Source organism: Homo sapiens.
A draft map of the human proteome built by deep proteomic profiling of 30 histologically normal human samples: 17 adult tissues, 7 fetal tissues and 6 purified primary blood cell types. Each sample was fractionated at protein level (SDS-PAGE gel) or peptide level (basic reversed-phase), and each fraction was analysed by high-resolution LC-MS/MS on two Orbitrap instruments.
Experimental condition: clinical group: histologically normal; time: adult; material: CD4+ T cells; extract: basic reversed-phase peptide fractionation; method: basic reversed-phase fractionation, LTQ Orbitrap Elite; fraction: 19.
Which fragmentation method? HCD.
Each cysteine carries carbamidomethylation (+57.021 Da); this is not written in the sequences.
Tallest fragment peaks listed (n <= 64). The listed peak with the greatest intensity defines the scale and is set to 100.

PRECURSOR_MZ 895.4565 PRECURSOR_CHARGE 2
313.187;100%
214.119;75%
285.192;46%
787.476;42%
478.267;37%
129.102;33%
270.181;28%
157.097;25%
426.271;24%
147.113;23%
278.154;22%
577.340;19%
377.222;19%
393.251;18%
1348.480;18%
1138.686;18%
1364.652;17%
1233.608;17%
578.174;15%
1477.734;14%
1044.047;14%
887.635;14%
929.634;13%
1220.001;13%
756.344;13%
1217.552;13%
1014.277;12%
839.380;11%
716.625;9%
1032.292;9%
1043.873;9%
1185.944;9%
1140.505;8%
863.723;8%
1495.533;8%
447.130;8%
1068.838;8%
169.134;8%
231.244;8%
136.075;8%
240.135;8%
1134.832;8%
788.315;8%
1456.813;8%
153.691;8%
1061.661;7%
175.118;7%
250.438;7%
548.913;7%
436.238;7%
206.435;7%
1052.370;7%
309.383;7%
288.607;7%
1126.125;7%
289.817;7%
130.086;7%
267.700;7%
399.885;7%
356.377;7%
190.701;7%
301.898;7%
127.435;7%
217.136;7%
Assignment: [+43.0058]-IGVLMDDTDPLVTVMK
Est. probability: 0.99
Runners-up: none found
Mods: carbamylation on the N-terminus; Theoretical neutral mass: 1788.9002 Da; Explained intensity: 56%; Bonds covered: 11 of 15; Source protein: 26S proteasome regulatory subunit 4 (PSMC1, P62191); Residues: 160-175; Species: Homo sapiens; Neutral mass: 1788.898 Da; Residues whose order the peaks leave open: D6-D9, P10-L11
Matched peaks:
313.187;100% b3
214.119;75% b2
285.192;46% a3
787.476;42% y7
478.267;37% y4
129.102;33% a1
270.181;28% int(GVL)
157.097;25% b1
426.271;24% b4
147.113;23% y1
278.154;22% y2
577.340;19% y5
377.222;19% y3
393.251;18% n/a
1348.480;18% n/a
1138.686;18% n/a
1364.652;17% y12
1233.608;17% y11
578.174;15% n/a
1477.734;14% y13
1044.047;14% n/a
887.635;14% n/a
929.634;13% n/a
1220.001;13% n/a
756.344;13% n/a
1217.552;13% n/a
1014.277;12% n/a
839.380;11% n/a
716.625;9% n/a
1032.292;9% n/a
1043.873;9% n/a
1185.944;9% n/a
1140.505;8% n/a
863.723;8% n/a
1495.533;8% n/a
447.130;8% n/a
1068.838;8% n/a
169.134;8% n/a
231.244;8% n/a
136.075;8% n/a
240.135;8% n/a
1134.832;8% n/a
788.315;8% n/a
1456.813;8% n/a
153.691;8% n/a
1061.661;7% n/a
175.118;7% n/a
250.438;7% n/a
548.913;7% n/a
436.238;7% n/a
206.435;7% n/a
1052.370;7% n/a
309.383;7% n/a
288.607;7% n/a
1126.125;7% n/a
289.817;7% n/a
130.086;7% y1-NH3
267.700;7% n/a
399.885;7% n/a
356.377;7% n/a
190.701;7% n/a
301.898;7% n/a
127.435;7% n/a
217.136;7% n/a